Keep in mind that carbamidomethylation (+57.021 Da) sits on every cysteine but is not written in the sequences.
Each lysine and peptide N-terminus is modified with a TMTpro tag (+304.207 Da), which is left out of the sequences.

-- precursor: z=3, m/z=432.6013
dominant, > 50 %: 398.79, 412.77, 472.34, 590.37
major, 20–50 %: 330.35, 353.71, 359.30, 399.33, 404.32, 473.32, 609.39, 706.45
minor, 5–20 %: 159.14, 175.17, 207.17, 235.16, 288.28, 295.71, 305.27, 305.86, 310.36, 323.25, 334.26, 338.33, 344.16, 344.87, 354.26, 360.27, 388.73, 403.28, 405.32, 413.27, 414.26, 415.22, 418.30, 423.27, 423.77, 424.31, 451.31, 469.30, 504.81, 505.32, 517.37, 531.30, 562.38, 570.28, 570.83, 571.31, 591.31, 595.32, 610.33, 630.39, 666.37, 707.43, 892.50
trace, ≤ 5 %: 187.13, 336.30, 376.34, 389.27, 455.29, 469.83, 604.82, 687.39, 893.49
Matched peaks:
m/z 175.17: y1+ +R
m/z 288.28: y2+ +L
m/z 359.30: y3+ +A
m/z 472.34: y4+ +L
m/z 609.39: y5+ +H
m/z 305.27: y5++
m/z 706.45: y6+ +P
m/z 353.71: y6++
m/z 892.50: y7+ +W
m/z 404.32: b1+ +V
m/z 590.37: b2+ +W
m/z 687.39: b3+ +P
m/z 412.77: b4++ +H
m/z 469.30: b5++ +L
m/z 504.81: b6++ +A
m/z 455.29: y4-NH3+
m/z 376.34: a1+
m/z 562.38: a2+
m/z 159.14: imm. W
m/z 360.27: y3+ isotope
m/z 405.32: b1+ isotope
m/z 473.32: y4+ isotope
m/z 591.31: b2+ isotope
m/z 610.33: y5+ isotope
m/z 707.43: y6+ isotope
m/z 893.49: y7+ isotope
Top candidate: VWPHLALR (99%)
Modifications: only the fixed ones | Monoisotopic mass: 1294.7835 Da | Intensity explained: 63% | Backbone bonds with an ion: 7 of 7 | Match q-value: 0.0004 | Source protein: FAD-dependent oxidoreductase domain-containing protein 1 (FOXRED1, Q96CU9) | Location: 387-394 | Taxon: Homo sapiens | Order taken from the database: none

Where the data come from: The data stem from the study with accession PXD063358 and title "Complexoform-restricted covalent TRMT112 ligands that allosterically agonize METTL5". Origin (species): Homo sapiens. Ramos cells treated with competitors (50 µM, 3 h) then alkyne probes (10 µM, 1 h); lysate click-conjugated to biotin-azide, streptavidin-enriched, on-bead trypsin digest, TMT labelled, fractionated; C18 nanoLC, Orbitrap MS3-based TMT quantification. Conditions of this sample: strain: Ramos; material: cells; extract: streptavidin enrichment of probe-labelled proteins (protein-directed ABPP); method: TMT multiplex, MS3, Orbitrap; multiplexed conditions: DMSO or competitors FWG-1A, FWG-1B, FWG-2A, FWG-2B (50 µM, 3 h) followed by alkyne probes FWG-3A, FWG-3B, FWG-4A, FWG-4B (10 µM, 1 h); fraction: 01. The proteins had been digested by trypsin. Fragmented by CID. Fragment tolerance: 0.5 m/z.